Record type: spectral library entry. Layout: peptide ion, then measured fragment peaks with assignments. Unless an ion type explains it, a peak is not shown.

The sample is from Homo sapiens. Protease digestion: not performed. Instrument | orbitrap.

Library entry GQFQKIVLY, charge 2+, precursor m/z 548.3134
mz:120.081 | I:656 | ann:imm F
mz:136.076 | I:999 | ann:imm Y
mz:169.061 | I:185 | ann:b2-NH3
mz:182.081 | I:415 | ann:y1
mz:185.165 | I:81 | ann:internal IV-CO
mz:186.087 | I:299 | ann:b2
mz:213.160 | I:39 | ann:internal IV
mz:257.161 | I:63 | ann:internal QK
mz:276.135 | I:197 | ann:internal QF
mz:295.165 | I:105 | ann:y2
mz:333.156 | I:75 | ann:b3
mz:341.254 | I:45 | ann:internal KIV
mz:404.229 | I:61 | ann:internal FQK
mz:461.214 | I:76 | ann:b4
mz:517.314 | I:108 | ann:internal FQKI
mz:589.308 | I:73 | ann:b5
mz:674.399 | I:36 | ann:a6
mz:684.382 | I:108 | ann:b6-H2O
mz:702.393 | I:318 | ann:b6
mz:784.436 | I:41 | ann:b7-NH3
mz:801.463 | I:148 | ann:b7
Assignment confidence: firm

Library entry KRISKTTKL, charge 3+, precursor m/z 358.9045
mz:112.087 | I:109 | ann:imm R-NH3
mz:132.102 | I:785 | ann:y1
mz:243.171 | I:115 | ann:y2-NH3
mz:260.197 | I:572 | ann:y2
mz:268.177 | I:999 | ann:b2-NH3
mz:285.204 | I:213 | ann:b2
mz:361.244 | I:181 | ann:y3
mz:398.287 | I:112 | ann:b3
mz:462.292 | I:249 | ann:y4
mz:467.309 | I:172 | ann:b4-H2O
mz:468.293 | I:462 | ann:b4-NH3
mz:485.320 | I:691 | ann:b4
mz:596.387 | I:828 | ann:b5-NH3
mz:613.415 | I:561 | ann:b5
mz:787.515 | I:142 | ann:a7
mz:797.498 | I:138 | ann:b7-H2O
mz:798.487 | I:104 | ann:b7-NH3
mz:815.509 | I:335 | ann:b7
Assignment confidence: firm

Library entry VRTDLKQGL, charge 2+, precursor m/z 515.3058
mz:132.102 | I:221 | ann:y1
mz:189.123 | I:113 | ann:y2
mz:239.151 | I:160 | ann:b2-NH3
mz:256.177 | I:51 | ann:b2
mz:299.172 | I:170 | ann:y3-H2O
mz:455.225 | I:77 | ann:b4-NH3
mz:472.251 | I:999 | ann:b4
mz:506.791 | I:53 | ann:precursor-NH3++
mz:557.341 | I:59 | ann:a5
mz:568.308 | I:38 | ann:b5-NH3
mz:585.335 | I:506 | ann:b5
mz:713.430 | I:883 | ann:b6
mz:813.494 | I:45 | ann:a7
mz:823.478 | I:362 | ann:b7-H2O
mz:841.491 | I:392 | ann:b7
mz:898.512 | I:138 | ann:b8
Assignment confidence: firm

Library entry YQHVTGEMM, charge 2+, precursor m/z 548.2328
mz:110.071 | I:569 | ann:imm H
mz:136.076 | I:416 | ann:imm Y
mz:150.058 | I:999 | ann:y1
mz:159.076 | I:56 | ann:internal TG
mz:187.071 | I:63 | ann:internal GE
mz:201.124 | I:36 | ann:internal VT
mz:209.140 | I:159 | ann:internal HV-CO
mz:233.096 | I:47 | ann:internal EM-CO
mz:237.135 | I:332 | ann:internal HV
mz:261.091 | I:34 | ann:internal EM
mz:266.125 | I:38 | ann:internal QH
mz:275.103 | I:39 | ann:b2-NH3
mz:281.099 | I:214 | ann:y2
mz:288.119 | I:87 | ann:internal TGE
mz:292.130 | I:63 | ann:b2
mz:320.172 | I:43 | ann:internal HVT-H2O
mz:338.182 | I:70 | ann:internal HVT
mz:365.194 | I:54 | ann:internal QHV
mz:395.203 | I:77 | ann:internal HVTG
mz:411.177 | I:113 | ann:b3-H2O
mz:412.161 | I:61 | ann:b3-NH3
mz:429.188 | I:936 | ann:b3
mz:500.261 | I:129 | ann:a4
mz:528.257 | I:271 | ann:b4
mz:629.304 | I:56 | ann:b5
mz:668.317 | I:29 | ann:b6-H2O
mz:686.325 | I:135 | ann:b6
mz:787.373 | I:140 | ann:a7
mz:815.368 | I:267 | ann:b7
Assignment confidence: firm